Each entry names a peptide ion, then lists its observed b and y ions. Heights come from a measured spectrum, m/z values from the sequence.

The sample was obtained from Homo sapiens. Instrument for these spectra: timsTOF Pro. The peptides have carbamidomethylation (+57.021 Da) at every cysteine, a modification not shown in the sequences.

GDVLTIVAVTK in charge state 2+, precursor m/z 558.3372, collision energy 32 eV
248.160 <8> y(2)+
272.124 <65> b(3)+
347.229 <46> y(3)+
418.266 <65> y(4)+
517.334 <100> y(5)+
630.419 <87> y(6)+
698.408 <17> b(7)+
731.466 <63> y(7)+
844.550 <59> y(8)+
943.619 <7> y(9)+

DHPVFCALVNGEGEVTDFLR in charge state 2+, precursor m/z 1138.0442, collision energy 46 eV
253.093 <57> b(2)+
350.146 <25> b(3)+
435.271 <24> y(3)+
449.214 <81> b(4)+
550.298 <58> y(4)+
596.283 <36> b(5)+
750.414 <41> y(6)+
756.313 <14> b(6)+
879.457 <100> y(7)+
936.479 <67> y(8)+
940.435 <79> b(8)+
1039.503 <46> b(9)+
1065.521 <31> y(9)+
1122.543 <21> y(10)+
1153.546 <46> b(10)+
1236.585 <54> y(11)+
1396.631 <58> b(13)+

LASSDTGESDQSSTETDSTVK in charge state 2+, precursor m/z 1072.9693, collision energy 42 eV
246.181 <69> y(2)+
272.160 <76> b(3)+
347.229 <80> y(3)+
434.261 <100> y(4)+
474.219 <100> b(5)+
549.288 <86> y(5)+
575.267 <27> b(6)+
632.289 <60> b(7)+
650.336 <56> y(6)+
761.331 <95> b(8)+
779.378 <96> y(7)+
848.363 <51> b(9)+
880.426 <45> y(8)+
963.390 <49> b(10)+
967.458 <71> y(9)+
1054.490 <94> y(10)+
1091.449 <42> b(11)+
1182.548 <19> y(11)+
1265.513 <45> b(13)+
1297.575 <28> y(12)+
1366.560 <49> b(14)+
1384.607 <13> y(13)+
1495.603 <75> b(15)+
1570.672 <48> y(15)+
1671.719 <46> y(16)+

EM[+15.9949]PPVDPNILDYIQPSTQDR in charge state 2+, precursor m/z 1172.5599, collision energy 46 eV
277.085 <100> b(2)+
418.204 <38> y(3)+
685.286 <39> b(6)+
703.337 <57> y(6)+
831.396 <85> y(7)+
1009.466 <23> b(9)+
1107.543 <22> y(9)+
1122.550 <59> b(10)+
1222.570 <21> y(10)+
1237.577 <24> b(11)+
1513.724 <38> b(13)+
1659.834 <44> y(14)+

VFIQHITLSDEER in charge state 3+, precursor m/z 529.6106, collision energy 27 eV
304.162 <39> y(2)+
433.204 <16> y(3)+
520.300 <57> b(9)++
548.231 <39> y(4)+
550.273 <43> y(9)++
614.302 <40> y(10)++
625.346 <32> b(5)+
635.263 <100> y(5)+
670.844 <72> y(11)++
738.430 <45> b(6)+
744.378 <55> y(12)++
748.347 <43> y(6)+
839.477 <38> b(7)+
849.395 <70> y(7)+
962.479 <48> y(8)+
1099.538 <34> y(9)+
1227.596 <37> y(10)+

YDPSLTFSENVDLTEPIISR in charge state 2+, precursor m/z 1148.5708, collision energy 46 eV
262.151 <30> y(2)+
279.098 <37> b(2)+
375.235 <27> y(3)+
376.150 <23> b(3)+
463.182 <25> b(4)+
488.319 <39> y(4)+
576.266 <58> b(5)+
585.372 <100> y(5)+
677.314 <49> b(6)+
714.414 <39> y(6)+
815.462 <42> y(7)+
824.383 <56> b(7)+
911.415 <41> b(8)+
928.546 <23> y(8)+
1040.457 <21> b(9)+
1043.573 <48> y(9)+
1142.642 <25> y(10)+
1154.500 <49> b(10)+
1253.568 <32> b(11)+
1256.684 <14> y(11)+
1368.595 <27> b(12)+
1385.727 <7> y(12)+
1472.759 <16> y(13)+
1481.679 <13> b(13)+
1582.727 <5> b(14)+
1619.828 <13> y(14)+

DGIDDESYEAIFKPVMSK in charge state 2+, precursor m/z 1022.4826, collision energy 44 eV
234.145 <70> y(2)+
365.185 <100> y(3)+
401.167 <48> b(4)+
464.254 <68> y(4)+
516.194 <59> b(5)+
561.307 <68> y(5)+
645.236 <93> b(6)+
689.401 <99> y(6)+
732.268 <51> b(7)+
836.470 <55> y(7)+
895.332 <66> b(8)+
949.554 <69> y(8)+
1020.591 <64> y(9)+
1024.374 <52> b(9)+
1095.411 <24> b(10)+
1149.634 <45> y(10)+
1208.495 <48> b(11)+
1312.697 <27> y(11)+
1355.564 <60> b(12)+

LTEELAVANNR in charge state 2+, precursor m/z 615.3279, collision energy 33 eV
215.139 <33> b(2)+
289.162 <23> y(2)+
344.182 <18> b(3)+
403.205 <49> y(3)+
473.224 <44> b(4)+
474.242 <56> y(4)+
573.310 <61> y(5)+
586.308 <26> b(5)+
644.347 <100> y(6)+
657.345 <10> b(6)+
756.414 <11> b(7)+
757.432 <29> y(7)+
827.451 <23> b(8)+
886.474 <65> y(8)+
1015.517 <21> y(9)+
1116.564 <35> y(10)+

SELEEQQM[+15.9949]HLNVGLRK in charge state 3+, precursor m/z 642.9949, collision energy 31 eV
217.082 <39> b(2)+
330.166 <33> b(3)+
416.298 <48> y(3)+
459.209 <68> b(4)+
468.791 <44> y(8)++
473.319 <55> y(4)+
542.308 <30> y(9)++
572.388 <44> y(5)+
588.251 <17> b(5)+
606.338 <51> y(10)++
621.277 <56> b(10)++
670.367 <98> y(11)++
686.431 <68> y(6)+
734.888 <70> y(12)++
799.409 <90> y(13)++
799.515 <100> y(7)+
855.951 <42> y(14)++
920.473 <29> y(15)++
936.574 <26> y(8)+
1083.609 <19> y(9)+
1128.463 <8> b(9)+
1211.668 <16> y(10)+

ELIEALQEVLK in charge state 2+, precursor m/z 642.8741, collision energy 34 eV
243.134 <54> b(2)+
260.197 <15> y(2)+
356.218 <18> b(3)+
359.265 <34> y(3)+
485.261 <17> b(4)+
488.308 <74> y(4)+
556.298 <17> b(5)+
616.366 <57> y(5)+
669.382 <15> b(6)+
729.451 <79> y(6)+
797.440 <22> b(7)+
800.488 <100> y(7)+
926.483 <7> b(8)+
929.530 <87> y(8)+
1025.551 <7> b(9)+
1042.614 <72> y(9)+
1155.698 <3> y(10)+

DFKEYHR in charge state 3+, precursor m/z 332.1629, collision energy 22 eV
312.178 <25> y(2)+
366.693 <27> y(5)++
475.241 <26> y(3)+
604.284 <100> y(4)+
732.379 <9> y(5)+

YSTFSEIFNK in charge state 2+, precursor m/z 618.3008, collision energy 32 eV
251.103 <28> b(2)+
261.156 <63> y(2)+
352.150 <32> b(3)+
408.224 <100> y(3)+
521.308 <45> y(4)+
586.251 <6> b(5)+
650.351 <31> y(5)+
737.383 <66> y(6)+
828.377 <12> b(7)+
884.451 <31> y(7)+
985.499 <45> y(8)+
1072.531 <69> y(9)+

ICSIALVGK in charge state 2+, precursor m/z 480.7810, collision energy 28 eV
204.134 <69> y(2)+
274.122 <19> b(2)+
303.203 <48> y(3)+
361.154 <40> b(3)+
416.287 <26> y(4)+
474.238 <9> b(4)+
487.324 <89> y(5)+
545.275 <28> b(5)+
600.408 <30> y(6)+
658.359 <32> b(6)+
687.440 <100> y(7)+
847.471 <30> y(8)+